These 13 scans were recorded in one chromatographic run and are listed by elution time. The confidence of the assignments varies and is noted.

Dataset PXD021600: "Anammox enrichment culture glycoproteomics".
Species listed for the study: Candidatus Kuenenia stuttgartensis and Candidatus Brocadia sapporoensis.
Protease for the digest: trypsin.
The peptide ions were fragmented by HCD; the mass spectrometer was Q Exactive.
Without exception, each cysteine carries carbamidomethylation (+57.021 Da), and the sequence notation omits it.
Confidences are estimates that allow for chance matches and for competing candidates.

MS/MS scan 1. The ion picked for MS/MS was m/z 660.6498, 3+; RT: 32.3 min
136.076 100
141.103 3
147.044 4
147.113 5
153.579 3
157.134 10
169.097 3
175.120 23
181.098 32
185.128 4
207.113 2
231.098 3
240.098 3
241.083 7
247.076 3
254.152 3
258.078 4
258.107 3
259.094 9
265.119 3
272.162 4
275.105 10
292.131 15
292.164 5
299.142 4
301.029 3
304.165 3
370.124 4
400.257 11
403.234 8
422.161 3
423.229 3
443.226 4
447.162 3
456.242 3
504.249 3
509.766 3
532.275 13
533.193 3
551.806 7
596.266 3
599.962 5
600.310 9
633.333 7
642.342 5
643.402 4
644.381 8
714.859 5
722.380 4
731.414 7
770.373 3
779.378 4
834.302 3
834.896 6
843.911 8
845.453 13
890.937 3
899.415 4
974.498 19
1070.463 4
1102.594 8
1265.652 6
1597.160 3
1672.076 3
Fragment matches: y1 = 175.120 | y2 = 304.165 | y3 = 403.234 | y4 = 532.275 | y6 = 731.414 | y7 = 845.453 | y7²⁺ = 423.229 | y8 = 974.498 | y9 = 1102.594 | y9²⁺ = 551.806 | y10 = 1265.652 | y10²⁺ = 633.333 | y11²⁺ = 714.859 | y12²⁺ = 779.378 | y13²⁺ = 843.911 | b2 = 292.131 | y12-H2O²⁺ = 770.373 | y13-H2O²⁺ = 834.896 | y14-NH3²⁺ = 899.415 | b2-NH3 = 275.105 | b4-NH3 = 533.193 | internal EE-CO = 231.098 | internal EE-H2O = 241.083 | internal EE = 259.094 | internal EEY = 422.161 | internal KENA = 443.226 | Imm-Y = 136.076
Top hit: YQEEYYKENAKEVER at M+2
Match confidence: 99%
Close rivals: nothing close
Theoretical neutral mass: 1976.9116 Da | Stretches of unproven order: Y1-Q2, A10-K11

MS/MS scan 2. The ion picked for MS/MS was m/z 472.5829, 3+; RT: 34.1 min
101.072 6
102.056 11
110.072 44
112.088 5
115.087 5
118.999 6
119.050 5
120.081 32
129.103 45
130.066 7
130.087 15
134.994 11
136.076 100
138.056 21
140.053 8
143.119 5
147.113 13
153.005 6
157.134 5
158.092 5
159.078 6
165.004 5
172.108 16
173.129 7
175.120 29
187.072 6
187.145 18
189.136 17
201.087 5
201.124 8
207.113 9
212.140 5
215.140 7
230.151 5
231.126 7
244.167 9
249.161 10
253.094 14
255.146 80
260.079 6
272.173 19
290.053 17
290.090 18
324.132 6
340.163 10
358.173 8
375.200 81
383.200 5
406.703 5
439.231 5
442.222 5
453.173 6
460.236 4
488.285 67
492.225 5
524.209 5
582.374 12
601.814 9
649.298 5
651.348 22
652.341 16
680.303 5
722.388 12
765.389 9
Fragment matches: y1 = 175.120 | y3 = 375.200 | y4 = 488.285 | y5 = 651.348 | y6 = 722.388 | b7 = 765.389 | b7²⁺ = 383.200 | y1-NH3 = 158.092 | y3-NH3 = 358.173 | internal HDA = 324.132 | internal HDAE = 453.173 | Imm-E = 102.056 | Imm-H = 110.072 | Imm-R-NH3 = 112.088 | Imm-Y = 136.076
Top hit: IKHDAEAYLGE[+14.0157]R
Match confidence: 25%
Close rivals: IKHDAEAYLGER[+14.0157] (10%)

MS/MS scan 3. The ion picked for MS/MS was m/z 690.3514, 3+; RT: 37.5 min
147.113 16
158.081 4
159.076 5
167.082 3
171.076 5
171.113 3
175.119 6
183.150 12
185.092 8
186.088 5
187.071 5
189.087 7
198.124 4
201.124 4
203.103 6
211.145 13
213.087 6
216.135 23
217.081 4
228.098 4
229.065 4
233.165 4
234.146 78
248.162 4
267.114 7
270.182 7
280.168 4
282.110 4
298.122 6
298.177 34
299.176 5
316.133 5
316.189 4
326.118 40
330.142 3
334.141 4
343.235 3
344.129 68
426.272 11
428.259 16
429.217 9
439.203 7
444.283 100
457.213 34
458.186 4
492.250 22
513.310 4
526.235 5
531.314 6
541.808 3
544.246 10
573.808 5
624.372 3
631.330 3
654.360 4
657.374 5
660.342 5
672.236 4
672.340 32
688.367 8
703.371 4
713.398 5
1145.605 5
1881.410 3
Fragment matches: y1 = 147.113 | y2 = 248.162 | y4 = 492.250 | y6 = 688.367 | y11 = 1145.605 | y13²⁺ = 703.371 | y6-CH4SO = 624.372 | b2-H2O = 213.087 | b5-H2O = 458.186 | a2 = 203.103
Top hit: ETSGTGEFIGGQSKPVPM[+15.9949]TK at M+2
Match confidence: 75%
Close rivals: nothing close

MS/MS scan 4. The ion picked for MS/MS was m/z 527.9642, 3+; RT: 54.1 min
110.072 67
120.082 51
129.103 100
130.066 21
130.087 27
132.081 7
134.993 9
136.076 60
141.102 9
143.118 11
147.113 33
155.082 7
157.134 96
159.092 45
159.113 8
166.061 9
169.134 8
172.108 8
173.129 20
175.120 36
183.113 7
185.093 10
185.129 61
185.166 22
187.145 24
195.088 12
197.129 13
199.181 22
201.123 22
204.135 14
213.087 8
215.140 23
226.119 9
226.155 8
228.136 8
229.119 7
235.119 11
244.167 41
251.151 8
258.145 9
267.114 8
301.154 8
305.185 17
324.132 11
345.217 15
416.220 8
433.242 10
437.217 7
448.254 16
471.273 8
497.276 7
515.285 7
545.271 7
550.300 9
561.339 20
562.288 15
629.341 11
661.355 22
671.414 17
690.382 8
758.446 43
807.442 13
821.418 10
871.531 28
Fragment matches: y1 = 147.113 | y2 = 204.135 | y3 = 305.185 | y4 = 433.242 | y5 = 562.288 | y6 = 661.355 | b5 = 550.300 | b8 = 807.442 | y1-H2O = 129.103 | y1-NH3 = 130.087 | y4-NH3 = 416.220 | a2 = 199.181 | Imm-H = 110.072
Top hit: IIGHELSGIVEQTGK at M+1
Match confidence: 99%
Close rivals: nothing close
Theoretical neutral mass: 1579.8570 Da | Stretches of unproven order: I1-E5, L6-G8

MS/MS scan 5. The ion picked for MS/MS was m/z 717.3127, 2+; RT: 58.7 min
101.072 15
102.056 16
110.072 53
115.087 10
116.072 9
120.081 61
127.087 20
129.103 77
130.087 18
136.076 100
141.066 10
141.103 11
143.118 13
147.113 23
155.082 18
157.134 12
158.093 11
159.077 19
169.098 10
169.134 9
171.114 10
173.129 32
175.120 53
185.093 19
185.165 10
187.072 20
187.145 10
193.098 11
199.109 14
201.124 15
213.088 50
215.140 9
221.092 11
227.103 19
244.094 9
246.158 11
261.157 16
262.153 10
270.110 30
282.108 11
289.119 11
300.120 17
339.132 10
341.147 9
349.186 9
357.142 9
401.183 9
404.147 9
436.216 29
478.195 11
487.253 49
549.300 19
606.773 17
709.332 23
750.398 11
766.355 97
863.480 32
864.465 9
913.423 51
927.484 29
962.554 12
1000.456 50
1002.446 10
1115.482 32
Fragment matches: y1 = 175.120 | y2 = 262.153 | y3 = 349.186 | y4 = 436.216 | y5 = 549.300 | y6 = 709.332 | y7 = 766.355 | y8 = 913.423 | y9 = 1000.456 | y10 = 1115.482 | y11²⁺ = 606.773 | b2 = 221.092 | y1-NH3 = 158.093 | a2 = 193.098 | internal GP-CO = 127.087 | internal GP = 155.082 | internal LS-CO = 173.129 | internal PD-CO = 185.093 | internal LS = 201.124 | internal PD = 213.088 | internal GPD = 270.110 | internal PDS-H2O = 282.108 | internal PDS = 300.120 | internal GPDS = 357.142 | Imm-F = 120.081 | Imm-Y = 136.076
Top hit: YGPDSFGCLSSSR at M+1
Match confidence: 99%
Close rivals: nothing close
Theoretical neutral mass: 1431.6089 Da | Stretches of unproven order: Y1-G2

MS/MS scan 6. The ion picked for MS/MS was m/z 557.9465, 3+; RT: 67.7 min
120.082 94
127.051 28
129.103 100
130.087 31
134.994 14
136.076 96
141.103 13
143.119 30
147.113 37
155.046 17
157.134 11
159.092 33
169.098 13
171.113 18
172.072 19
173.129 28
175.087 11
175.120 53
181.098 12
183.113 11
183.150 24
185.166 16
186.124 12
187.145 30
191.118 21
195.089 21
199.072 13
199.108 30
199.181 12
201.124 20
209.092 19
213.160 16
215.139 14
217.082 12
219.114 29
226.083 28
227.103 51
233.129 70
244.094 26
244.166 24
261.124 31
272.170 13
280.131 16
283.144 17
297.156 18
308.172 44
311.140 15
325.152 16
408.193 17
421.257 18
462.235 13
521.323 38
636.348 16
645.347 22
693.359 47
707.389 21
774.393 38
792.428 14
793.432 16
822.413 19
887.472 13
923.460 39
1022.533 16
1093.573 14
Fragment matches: y1 = 175.120 | y4 = 521.323 | y5 = 636.348 | y6 = 707.389 | y7 = 822.413 | y8 = 923.460 | y8²⁺ = 462.235 | y9 = 1022.533 | y10 = 1093.573 | b2 = 172.072 | y12-H2O²⁺ = 693.359 | b2-NH3 = 155.046 | internal ADG = 244.094 | internal PYF = 408.193 | Imm-F = 120.082 | Imm-Y = 136.076
Top hit: GNPYFAVTDADGK[+14.0157]FR
Match confidence: 85%
Close rivals: nothing close
Theoretical neutral mass: 1670.8053 Da | Mass error: +7.4 ppm | Stretches of unproven order: G1-N2, P3-F5, G12-F14

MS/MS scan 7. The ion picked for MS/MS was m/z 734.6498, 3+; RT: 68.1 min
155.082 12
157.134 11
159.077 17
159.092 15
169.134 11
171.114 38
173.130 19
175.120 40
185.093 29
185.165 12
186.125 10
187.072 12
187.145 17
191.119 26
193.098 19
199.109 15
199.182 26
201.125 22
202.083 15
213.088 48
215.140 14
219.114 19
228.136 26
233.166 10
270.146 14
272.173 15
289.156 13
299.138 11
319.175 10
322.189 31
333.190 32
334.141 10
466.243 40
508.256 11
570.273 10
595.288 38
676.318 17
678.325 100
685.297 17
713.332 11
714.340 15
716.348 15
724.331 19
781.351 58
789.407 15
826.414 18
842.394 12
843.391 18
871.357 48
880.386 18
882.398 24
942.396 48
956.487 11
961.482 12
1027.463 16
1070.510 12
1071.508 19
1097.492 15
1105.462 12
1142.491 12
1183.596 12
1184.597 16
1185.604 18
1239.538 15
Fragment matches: y1 = 175.120 | y2 = 322.189 | y4 = 508.256 | y5 = 595.288 | y6 = 724.331 | y7 = 781.351 | y8 = 882.398 | y11 = 1097.492 | b2 = 199.109 | b3 = 270.146 | b5 = 570.273 | b6 = 685.297 | b8 = 871.357 | b9 = 942.396 | b10 = 1105.462 | a2 = 171.114 | internal GEF = 334.141
Top hit: [+27.9949]-IGAYHDGEAYGGTTGESGEFR
Match confidence: 75%
Close rivals: nothing close

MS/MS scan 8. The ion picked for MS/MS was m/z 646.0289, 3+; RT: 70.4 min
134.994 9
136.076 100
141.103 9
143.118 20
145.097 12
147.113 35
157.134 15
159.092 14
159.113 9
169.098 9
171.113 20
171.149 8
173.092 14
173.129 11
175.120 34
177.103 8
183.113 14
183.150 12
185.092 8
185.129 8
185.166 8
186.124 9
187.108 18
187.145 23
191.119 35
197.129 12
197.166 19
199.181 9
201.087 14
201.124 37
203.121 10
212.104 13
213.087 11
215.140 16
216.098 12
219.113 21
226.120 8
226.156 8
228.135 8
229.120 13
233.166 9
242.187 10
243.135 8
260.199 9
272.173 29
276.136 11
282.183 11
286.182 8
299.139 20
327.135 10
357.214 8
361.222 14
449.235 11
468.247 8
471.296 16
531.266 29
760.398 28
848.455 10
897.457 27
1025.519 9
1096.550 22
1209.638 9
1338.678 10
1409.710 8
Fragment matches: no ion series assigned
Top hit: not identified

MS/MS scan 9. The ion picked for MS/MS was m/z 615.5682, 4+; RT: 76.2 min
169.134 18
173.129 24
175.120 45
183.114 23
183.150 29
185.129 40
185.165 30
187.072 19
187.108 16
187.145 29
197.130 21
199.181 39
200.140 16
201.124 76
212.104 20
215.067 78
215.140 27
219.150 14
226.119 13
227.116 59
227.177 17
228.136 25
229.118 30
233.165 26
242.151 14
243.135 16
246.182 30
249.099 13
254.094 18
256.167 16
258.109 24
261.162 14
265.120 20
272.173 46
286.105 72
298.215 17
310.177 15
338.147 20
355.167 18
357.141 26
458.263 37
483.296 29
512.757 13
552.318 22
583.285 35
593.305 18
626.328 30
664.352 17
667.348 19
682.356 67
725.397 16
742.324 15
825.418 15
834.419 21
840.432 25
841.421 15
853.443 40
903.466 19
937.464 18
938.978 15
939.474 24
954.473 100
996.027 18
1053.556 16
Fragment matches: y2 = 310.177 | y4 = 552.318 | y5 = 667.348 | y7 = 853.443 | y9 = 1053.556 | y14²⁺ = 825.418 | y16²⁺ = 903.466 | y17²⁺ = 938.978 | y17³⁺ = 626.328 | y20³⁺ = 725.397 | b2 = 215.067 | b3 = 286.105 | b4 = 357.141 | b19²⁺ = 954.473 | a2 = 187.072 | a3 = 258.109 | internal AGV = 228.136 | internal LAG = 242.151 | internal AAI = 256.167 | internal AIL = 298.215 | y17²⁺+i = 939.474
Top hit: [+27.9949]-DAAAILAGVKESHDSISVDKNYK
Match confidence: 75%
Close rivals: nothing close

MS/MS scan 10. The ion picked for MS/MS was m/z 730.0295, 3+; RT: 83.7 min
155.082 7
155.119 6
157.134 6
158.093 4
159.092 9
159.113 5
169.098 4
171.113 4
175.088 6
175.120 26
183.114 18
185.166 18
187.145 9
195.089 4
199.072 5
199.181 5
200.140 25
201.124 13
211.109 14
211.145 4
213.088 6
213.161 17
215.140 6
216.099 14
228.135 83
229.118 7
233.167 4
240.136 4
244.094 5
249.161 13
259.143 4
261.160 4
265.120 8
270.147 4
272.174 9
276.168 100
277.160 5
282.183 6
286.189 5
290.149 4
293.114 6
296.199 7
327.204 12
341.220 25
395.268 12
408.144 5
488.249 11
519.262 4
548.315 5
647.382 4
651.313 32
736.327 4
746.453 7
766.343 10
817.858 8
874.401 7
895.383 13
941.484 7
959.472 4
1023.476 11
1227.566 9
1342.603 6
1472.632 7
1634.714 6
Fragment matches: y1 = 175.120 | y2 = 276.168 | y4 = 488.249 | y5 = 651.313 | y6 = 766.343 | y7 = 895.383 | y8 = 1023.476 | y10 = 1227.566 | y11 = 1342.603 | y12²⁺ = 736.327 | y13 = 1634.714 | y13²⁺ = 817.858 | y14²⁺ = 874.401 | b2 = 228.135 | b3 = 341.220 | y1-NH3 = 158.093 | y2-NH3 = 259.143 | b2-NH3 = 211.109 | a2 = 200.140 | internal LV-CO = 185.166 | internal PD = 213.088 | internal LV = 213.161 | internal YE-CO = 265.120 | internal YE = 293.114 | internal NLV = 327.204 | internal YED = 408.144
Top hit: INLVIYEDGFKEDYPDTR at M+1
Match confidence: 99%
Close rivals: nothing close
Theoretical neutral mass: 2186.0532 Da | Stretches of unproven order: I1-N2, G9-F10, P15-D16

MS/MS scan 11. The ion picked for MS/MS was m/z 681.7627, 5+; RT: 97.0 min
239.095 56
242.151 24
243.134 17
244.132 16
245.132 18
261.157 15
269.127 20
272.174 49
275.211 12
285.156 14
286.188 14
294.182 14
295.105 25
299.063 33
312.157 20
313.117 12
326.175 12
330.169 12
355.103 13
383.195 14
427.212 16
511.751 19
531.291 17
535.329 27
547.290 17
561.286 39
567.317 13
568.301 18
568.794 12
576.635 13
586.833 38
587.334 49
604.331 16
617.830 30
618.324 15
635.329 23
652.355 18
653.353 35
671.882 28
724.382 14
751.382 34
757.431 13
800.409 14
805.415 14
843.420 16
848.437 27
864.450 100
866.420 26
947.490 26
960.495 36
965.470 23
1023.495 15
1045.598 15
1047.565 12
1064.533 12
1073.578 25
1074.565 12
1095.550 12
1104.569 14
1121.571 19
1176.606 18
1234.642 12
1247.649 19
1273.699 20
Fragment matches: y2 = 275.211 | y4 = 535.329 | y8 = 960.495 | y9 = 1073.578 | y11 = 1273.699 | y15²⁺ = 864.450 | y15³⁺ = 576.635 | b8 = 965.470 | b9 = 1064.533 | b10 = 1121.571 | b10²⁺ = 561.286 | b11 = 1234.642 | b11²⁺ = 617.830 | internal PGN = 269.127 | internal VET-H2O = 312.157 | internal VET = 330.169
Top hit: NHKEEDIVVGIVETLPGNWSIISNSHPYKK at M+1
Match confidence: 90%
Close rivals: nothing close
Theoretical neutral mass: 3402.7572 Da | Stretches of unproven order: N1-V8, V12-L15, P16-W19, S20-I21, S23-H26, P27-Y28

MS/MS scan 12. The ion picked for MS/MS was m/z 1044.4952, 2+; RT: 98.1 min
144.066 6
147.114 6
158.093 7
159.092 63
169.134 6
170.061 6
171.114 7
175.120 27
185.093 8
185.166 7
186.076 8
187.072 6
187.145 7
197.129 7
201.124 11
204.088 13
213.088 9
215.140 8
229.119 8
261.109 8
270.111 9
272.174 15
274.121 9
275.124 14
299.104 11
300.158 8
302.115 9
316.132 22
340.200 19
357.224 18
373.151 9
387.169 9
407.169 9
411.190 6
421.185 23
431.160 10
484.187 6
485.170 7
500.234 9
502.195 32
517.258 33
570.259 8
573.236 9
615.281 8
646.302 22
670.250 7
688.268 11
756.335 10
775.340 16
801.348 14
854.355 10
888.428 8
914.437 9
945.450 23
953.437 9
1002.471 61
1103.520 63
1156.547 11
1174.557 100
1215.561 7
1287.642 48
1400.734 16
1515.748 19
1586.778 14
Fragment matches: no ion series assigned
Top hit: unidentified

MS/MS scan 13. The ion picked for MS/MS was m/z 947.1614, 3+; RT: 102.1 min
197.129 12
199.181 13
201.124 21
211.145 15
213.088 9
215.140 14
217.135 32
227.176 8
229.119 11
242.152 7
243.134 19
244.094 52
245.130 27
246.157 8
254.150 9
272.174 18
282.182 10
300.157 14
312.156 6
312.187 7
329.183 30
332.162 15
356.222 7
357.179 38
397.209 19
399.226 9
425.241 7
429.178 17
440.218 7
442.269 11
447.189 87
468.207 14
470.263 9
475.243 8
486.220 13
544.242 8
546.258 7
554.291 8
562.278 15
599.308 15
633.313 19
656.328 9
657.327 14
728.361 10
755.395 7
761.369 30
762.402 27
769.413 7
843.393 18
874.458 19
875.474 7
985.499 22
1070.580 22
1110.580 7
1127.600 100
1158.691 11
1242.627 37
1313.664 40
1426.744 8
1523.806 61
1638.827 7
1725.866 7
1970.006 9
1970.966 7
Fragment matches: y3 = 475.243 | y4 = 562.278 | y5 = 633.313 | y6 = 761.369 | y7 = 874.458 | y9 = 1070.580 | y10 = 1127.600 | y11 = 1242.627 | y12 = 1313.664 | y13 = 1426.744 | y14 = 1523.806 | y14²⁺ = 762.402 | y15 = 1638.827 | y16 = 1725.866 | y18²⁺ = 985.499 | b3 = 244.094 | b4 = 357.179 | b5 = 470.263 | b6 = 599.308 | b8 = 769.413 | y10-NH3 = 1110.580 | a4 = 329.183 | a5 = 442.269 | internal VP = 197.129 | internal II-CO = 199.181 | internal DI-CO = 201.124 | internal PI = 211.145 | internal DP = 213.088 | internal IE-CO = 215.140 | internal PF-CO = 217.135 | internal II = 227.176 | internal DI = 229.119 | internal IQ = 242.152 | internal IE = 243.134 | internal PF = 245.130 | internal GVP = 254.150 | internal PIA = 282.182 | internal ADI = 300.157 | internal PFS = 332.162 | internal IIE = 356.222 | internal DPIA = 397.209 | internal ELGV = 399.226 | internal PFSD = 447.189 | internal PFSDP = 544.242 | internal PFSDPI = 657.327
Top hit: GADIIELGVPFSDPIADGPVIQASYHR at M+2
Match confidence: 99%
Close rivals: nothing close
Theoretical neutral mass: 2836.4396 Da | Stretches of unproven order: G1-D3, L7-G8, P10-F11, P19-V20, Y25-R27